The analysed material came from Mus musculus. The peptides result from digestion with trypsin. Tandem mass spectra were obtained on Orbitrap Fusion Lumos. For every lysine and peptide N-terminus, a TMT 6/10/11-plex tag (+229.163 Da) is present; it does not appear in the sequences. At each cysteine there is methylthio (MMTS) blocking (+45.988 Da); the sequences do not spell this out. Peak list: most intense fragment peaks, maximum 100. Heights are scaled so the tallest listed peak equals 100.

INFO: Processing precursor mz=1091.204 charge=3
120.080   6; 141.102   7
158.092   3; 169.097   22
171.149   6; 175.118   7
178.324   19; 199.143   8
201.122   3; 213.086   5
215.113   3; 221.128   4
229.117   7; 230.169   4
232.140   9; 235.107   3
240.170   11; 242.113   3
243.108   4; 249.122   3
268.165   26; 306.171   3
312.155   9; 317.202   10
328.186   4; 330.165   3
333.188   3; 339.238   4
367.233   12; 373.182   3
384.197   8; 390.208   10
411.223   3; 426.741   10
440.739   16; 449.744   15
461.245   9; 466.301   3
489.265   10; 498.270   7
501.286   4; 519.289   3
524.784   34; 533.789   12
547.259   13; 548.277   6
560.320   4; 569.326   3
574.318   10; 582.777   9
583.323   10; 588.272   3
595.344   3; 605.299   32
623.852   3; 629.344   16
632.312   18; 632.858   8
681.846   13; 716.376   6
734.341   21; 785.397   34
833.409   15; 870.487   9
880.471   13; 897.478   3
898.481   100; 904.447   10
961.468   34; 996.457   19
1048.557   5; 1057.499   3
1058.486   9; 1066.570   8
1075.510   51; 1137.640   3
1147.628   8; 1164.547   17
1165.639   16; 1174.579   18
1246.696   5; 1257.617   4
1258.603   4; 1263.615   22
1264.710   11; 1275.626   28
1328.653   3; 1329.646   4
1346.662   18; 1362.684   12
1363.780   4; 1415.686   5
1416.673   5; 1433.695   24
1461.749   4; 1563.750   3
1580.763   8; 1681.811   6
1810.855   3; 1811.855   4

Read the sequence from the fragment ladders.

The precursor ion (m/z 1091.204, charge 3+) has a neutral mass of 3270.590 Da.

Series: y; read from: C-terminus; start: water plus a proton (19.018):
y1 175.118: +156.100 = R
y2 232.140: +57.022 = G
y3 333.188: +101.048 = T
y4 390.208: +57.020 = G
y5 461.245: +71.037 = A
y6 548.277: +87.032 = S
y7 605.299: +57.022 = G
y8 734.341: +129.042 = E
y9 833.409: +99.068 = V
y10 904.447: +71.038 = A
y11 961.468: +57.021 = G
y12 1075.510: +114.042 = N
y13 1174.579: +99.069 = V
y14 1275.626: +101.047 = T
y15 1346.662: +71.036 = A
y16 1433.695: +87.033 = S
y17 1580.763: +147.068 = F
y18 1681.811: +101.048 = T
y19 1810.855: +129.044 = E
Spacing between the final y ion and MH+: 1460.74 = an unread stretch

Take a proton (1.007) as the start and read the b series from the N-terminus:
b1 317.202: +316.195 = S with the terminal +229.16
b3 501.286: +184.084 = a gap, perhaps P + S
b4 629.344: +128.058 = Q
b5 716.376: +87.032 = S
b? 996.457: +280.081 = an unread stretch
b? 1164.547: +168.090 = a gap, perhaps A + P
b? 1263.615: +99.068 = V
b? 1362.684: +99.069 = V
b? 1461.749: +99.065 = V

That gives S<gap 184.084>QS<gap 280.081><gap 168.090>VVVETFSATVNGAVEGSAGTGR; these steps do not settle the rest.

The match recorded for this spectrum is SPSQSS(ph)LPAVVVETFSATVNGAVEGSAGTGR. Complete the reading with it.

184.084 Da is PS, whose residues add up to 184.085.
280.081 Da is S(ph)L, whose residues add up to 280.082.
168.090 Da is PA, whose residues add up to 168.090.
The peptide's calculated mass is 3270.597 Da.

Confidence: good, 95%
Assignments: Imm-F at 120.080; int PA-CO at 141.102; y1-NH3 at 158.092; int PA at 169.097; int VV-CO at 171.149; y1 at 175.118; int VV at 199.143; int TV at 201.122; y2-NH3 at 215.113; int TF-CO at 221.128; int VE at 229.117; cleaved tag at 230.169; y2 at 232.140; int FS at 235.107; int NGA at 243.108; int TF at 249.122; int PAV at 268.165; int VET-H2O at 312.155; b1 at 317.202; int VVE at 328.186; int VET at 330.165; y3 at 333.188; int PAVV at 367.233; y4-NH3 at 373.182; y4 at 390.208; y5 at 461.245; int PAVVV at 466.301; b3 at 501.286; y6 at 548.277; y7-NH3 at 588.272; int PAVVVE at 595.344; y7 at 605.299; b4 at 629.344; b5 at 716.376; y8 at 734.341; b6-H3PO4 at 785.397; y9 at 833.409; b7-H3PO4 at 898.481; y10 at 904.447; y11 at 961.468; b7 at 996.457; y12-H2O at 1057.499; y12-NH3 at 1058.486; b9-H3PO4 at 1066.570; y12 at 1075.510; b9 at 1164.547; b10-H3PO4 at 1165.639; y13 at 1174.579; y14-H2O at 1257.617; y14-NH3 at 1258.603; b10 at 1263.615; b11-H3PO4 at 1264.710; y14 at 1275.626; y15-H2O at 1328.653; y15-NH3 at 1329.646; y15 at 1346.662; b11 at 1362.684; b12-H3PO4 at 1363.780; y16-H2O at 1415.686; y16-NH3 at 1416.673; y16 at 1433.695; b12 at 1461.749; y17-NH3 at 1563.750; y17 at 1580.763; y18 at 1681.811; y19 at 1810.855; y19+i at 1811.855